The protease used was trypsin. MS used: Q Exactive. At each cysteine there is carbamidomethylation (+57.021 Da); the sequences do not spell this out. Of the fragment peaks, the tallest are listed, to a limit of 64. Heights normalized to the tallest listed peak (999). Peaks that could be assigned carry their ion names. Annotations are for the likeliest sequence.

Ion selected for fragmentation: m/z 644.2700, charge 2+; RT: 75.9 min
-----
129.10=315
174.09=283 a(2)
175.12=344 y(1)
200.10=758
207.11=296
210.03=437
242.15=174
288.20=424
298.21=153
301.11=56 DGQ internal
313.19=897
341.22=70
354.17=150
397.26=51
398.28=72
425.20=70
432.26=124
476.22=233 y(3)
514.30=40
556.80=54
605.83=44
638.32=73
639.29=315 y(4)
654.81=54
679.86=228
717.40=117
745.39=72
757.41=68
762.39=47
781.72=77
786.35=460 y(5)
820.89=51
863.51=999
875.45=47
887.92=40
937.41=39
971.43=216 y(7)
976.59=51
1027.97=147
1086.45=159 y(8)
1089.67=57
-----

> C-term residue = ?
That is arginine (R).

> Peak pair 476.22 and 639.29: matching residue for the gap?
The observed gap, 163.07, agrees with the residue mass of tyrosine (Y), 163.06.

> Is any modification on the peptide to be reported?
No, none.

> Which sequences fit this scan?
* NSDGQFYWDR (very high, 99%)
Probable co-eluting peptide: AQLIPQLQHLK, 2+, precursor 644.89. Ions: b(2) 200.10, b(3) 313.19, y(3) 397.26, y(7) 863.51, y(8) 976.59